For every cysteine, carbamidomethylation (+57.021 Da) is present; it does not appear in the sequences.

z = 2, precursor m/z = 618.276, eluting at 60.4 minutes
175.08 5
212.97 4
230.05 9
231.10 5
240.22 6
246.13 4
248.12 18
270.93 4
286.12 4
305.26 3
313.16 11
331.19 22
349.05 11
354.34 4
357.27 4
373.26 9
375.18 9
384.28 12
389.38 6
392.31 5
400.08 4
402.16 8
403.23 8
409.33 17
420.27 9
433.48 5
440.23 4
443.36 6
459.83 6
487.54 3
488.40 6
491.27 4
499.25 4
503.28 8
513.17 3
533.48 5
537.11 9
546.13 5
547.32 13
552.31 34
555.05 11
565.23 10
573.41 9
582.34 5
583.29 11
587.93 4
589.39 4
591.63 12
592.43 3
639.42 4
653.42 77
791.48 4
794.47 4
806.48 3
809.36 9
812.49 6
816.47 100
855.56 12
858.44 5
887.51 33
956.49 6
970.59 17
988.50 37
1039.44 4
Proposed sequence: CSTAYTE[Methyl]YAR, probability 0.90
Modifications: methylation on E7
Chemical formula: C52H78N14O19S
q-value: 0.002
Precursor neutral mass: 1234.537 Da
Ions assigned:
816.47 → y6
653.42 → y5
988.50 → y8
552.31 → y4
887.51 → y7
331.19 → b3-H2O
248.12 → b2
970.59 → y8-H2O
409.33 → y3
583.29 → b5
349.05 → b3
565.23 → b5-H2O
809.36 → b7-H2O
230.05 → b2-H2O
420.27 → b4
402.16 → b4-H2O
175.08 → y1
246.13 → y2

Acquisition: Species sampled: Leishmania donovani. Experimental condition: strain: HU3; material: promastigote cells; time: mid-logarithmic growth phase; medium: RPMI with 10% fetal bovine serum and hemin. Digestion protease: trypsin. Mass spectrometer: LTQ Orbitrap Velos. Fragments were measured at unit resolution, so match them within 0.5 m/z.